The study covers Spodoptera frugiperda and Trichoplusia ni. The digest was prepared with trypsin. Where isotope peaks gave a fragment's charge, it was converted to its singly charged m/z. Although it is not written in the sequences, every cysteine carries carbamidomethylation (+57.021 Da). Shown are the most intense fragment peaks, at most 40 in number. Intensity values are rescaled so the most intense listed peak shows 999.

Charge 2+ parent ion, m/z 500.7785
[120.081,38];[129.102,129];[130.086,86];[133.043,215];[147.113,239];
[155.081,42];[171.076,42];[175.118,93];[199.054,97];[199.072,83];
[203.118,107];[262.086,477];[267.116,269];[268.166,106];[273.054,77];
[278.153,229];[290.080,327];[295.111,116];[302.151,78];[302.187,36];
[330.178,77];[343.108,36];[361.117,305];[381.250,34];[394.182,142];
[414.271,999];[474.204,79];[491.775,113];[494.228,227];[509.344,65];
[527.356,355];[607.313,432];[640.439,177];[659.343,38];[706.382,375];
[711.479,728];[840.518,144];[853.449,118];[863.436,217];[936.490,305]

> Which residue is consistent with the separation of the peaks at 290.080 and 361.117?
The difference is 71.037, which corresponds to alanine (A), residue mass 71.037.

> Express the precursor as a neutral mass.
999.542 Da. Working: subtract the proton mass 1.00728 from the m/z, then multiply by 2.

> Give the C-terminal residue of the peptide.
That is lysine (K).

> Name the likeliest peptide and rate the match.
CEAILPGIK
Reliability: 99%

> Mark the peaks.
414.271 [y4], 711.479 [y7], 262.086 [a2], 527.356 [y5], 290.080 [b2], 361.117 [b3], 147.113 [y1], 133.043 [a1], 640.439 [y6], 840.518 [y8], 129.102 [y1-18], 491.775 [precursor-18^2], 268.166 [int LPG], 130.086 [y1-17], 474.204 [b4], 155.081 [int PG], 343.108 [b3-18], 381.250 [int ILPG]